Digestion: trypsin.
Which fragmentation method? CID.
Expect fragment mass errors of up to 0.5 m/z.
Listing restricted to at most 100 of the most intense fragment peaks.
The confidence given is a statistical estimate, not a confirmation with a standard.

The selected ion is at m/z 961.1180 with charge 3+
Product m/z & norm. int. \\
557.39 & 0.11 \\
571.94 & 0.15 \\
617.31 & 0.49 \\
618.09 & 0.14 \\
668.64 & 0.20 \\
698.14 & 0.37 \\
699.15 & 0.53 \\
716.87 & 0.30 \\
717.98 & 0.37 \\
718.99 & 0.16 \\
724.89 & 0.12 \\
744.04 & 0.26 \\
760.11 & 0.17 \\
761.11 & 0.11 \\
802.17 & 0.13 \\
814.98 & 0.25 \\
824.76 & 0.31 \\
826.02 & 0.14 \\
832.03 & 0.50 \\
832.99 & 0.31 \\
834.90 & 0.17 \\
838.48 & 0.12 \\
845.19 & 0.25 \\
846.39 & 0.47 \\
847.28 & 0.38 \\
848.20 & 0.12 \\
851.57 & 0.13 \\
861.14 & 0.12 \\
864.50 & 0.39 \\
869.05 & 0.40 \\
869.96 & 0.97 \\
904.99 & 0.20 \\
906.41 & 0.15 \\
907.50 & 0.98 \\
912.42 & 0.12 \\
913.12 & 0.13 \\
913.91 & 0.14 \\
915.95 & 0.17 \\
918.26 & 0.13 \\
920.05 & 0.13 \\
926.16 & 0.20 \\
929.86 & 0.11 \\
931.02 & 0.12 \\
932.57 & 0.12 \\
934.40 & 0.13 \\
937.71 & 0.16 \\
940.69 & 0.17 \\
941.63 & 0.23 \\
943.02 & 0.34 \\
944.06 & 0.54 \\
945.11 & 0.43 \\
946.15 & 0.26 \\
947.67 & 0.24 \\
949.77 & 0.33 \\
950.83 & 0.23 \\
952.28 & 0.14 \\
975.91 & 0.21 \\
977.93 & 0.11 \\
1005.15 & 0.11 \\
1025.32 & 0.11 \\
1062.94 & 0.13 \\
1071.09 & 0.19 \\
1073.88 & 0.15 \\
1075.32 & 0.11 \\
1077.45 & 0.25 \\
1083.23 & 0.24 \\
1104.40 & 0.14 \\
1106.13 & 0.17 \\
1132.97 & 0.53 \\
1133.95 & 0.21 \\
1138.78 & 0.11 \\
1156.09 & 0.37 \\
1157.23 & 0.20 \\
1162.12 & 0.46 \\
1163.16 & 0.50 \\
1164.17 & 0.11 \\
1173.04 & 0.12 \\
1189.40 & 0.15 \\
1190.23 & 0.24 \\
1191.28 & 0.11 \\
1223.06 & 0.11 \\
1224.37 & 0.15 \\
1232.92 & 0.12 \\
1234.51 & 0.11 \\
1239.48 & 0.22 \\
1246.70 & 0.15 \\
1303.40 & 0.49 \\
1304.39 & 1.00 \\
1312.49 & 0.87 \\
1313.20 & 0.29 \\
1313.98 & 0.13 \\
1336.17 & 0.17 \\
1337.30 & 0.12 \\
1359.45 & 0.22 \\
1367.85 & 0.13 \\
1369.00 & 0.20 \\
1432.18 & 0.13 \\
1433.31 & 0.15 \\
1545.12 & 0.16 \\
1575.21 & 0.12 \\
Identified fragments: 832.03 y7 | 1189.40 y10 +DLE | 1336.17 y11 +F | 824.76 y14++ +QAL | 1156.09 y20++ | 1312.49 y23++ +PSE | 1162.12 b11 | 1432.18 b14 +AQA | 716.87 b14++ | 1025.32 b19++ | 1132.97 b21++ +NT | 1246.70 b23++ +NN | 617.31 y5 or b12++ | 717.98 y6 or b7 | 1367.85 b25++ or y24-H2O++ | 832.99 y7 isotope | 1337.30 y11 isotope
Peptide: GAEPSEFEESVAQALFDLENTNNELK, secure
Modified residues: none
Formula: C124H189N31O48
Monoisotopic mass: 2880.3301 Da
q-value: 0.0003
Precursor neutral mass: 2880.332 Da
Residues whose order the peaks leave open: G1-E3, P4-E6, F7-V11, Q13-A14, D17-E19, N20-T21, E24-K26